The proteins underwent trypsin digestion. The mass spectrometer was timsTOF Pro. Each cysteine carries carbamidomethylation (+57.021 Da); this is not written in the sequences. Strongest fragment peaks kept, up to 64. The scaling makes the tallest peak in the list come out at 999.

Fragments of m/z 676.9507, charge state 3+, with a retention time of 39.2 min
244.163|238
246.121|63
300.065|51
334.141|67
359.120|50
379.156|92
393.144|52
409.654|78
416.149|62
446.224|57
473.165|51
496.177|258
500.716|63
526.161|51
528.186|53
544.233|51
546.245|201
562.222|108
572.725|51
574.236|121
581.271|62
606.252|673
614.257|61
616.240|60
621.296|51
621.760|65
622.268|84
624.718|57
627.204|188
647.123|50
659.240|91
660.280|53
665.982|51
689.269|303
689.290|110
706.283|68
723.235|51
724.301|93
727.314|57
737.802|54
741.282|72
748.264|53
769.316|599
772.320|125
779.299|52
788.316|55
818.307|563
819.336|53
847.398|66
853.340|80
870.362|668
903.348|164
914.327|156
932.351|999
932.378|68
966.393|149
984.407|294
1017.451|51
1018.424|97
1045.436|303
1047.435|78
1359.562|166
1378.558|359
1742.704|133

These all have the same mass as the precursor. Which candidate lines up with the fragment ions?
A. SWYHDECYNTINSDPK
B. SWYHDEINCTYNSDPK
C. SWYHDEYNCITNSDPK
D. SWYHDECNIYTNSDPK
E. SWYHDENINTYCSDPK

SWYHDENINTYCSDPK, option E.

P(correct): 0.99
Peak assignments:
| m/z | ion |
|---|---|
| 244.16 | y2 |
| 246.12 | a2 |
| 359.12 | internal DEN |
| 409.65 | b6(2+) |
| 446.22 | y4 |
| 496.18 | internal HDEN |
| 526.16 | internal YCSD |
| 546.25 | a4 |
| 574.24 | b4 |
| 606.25 | y5 |
| 621.76 | b10-18(2+) |
| 689.27 | b5 |
| 769.32 | y6 |
| 788.32 | y13-17(2+) |
| 818.31 | b6 |
| 853.34 | y7-17 |
| 870.36 | y7 |
| 914.33 | b7-18 |
| 932.35 | b7 |
| 966.39 | y8-18 |
| 984.41 | y8 |
| 1045.44 | b8 |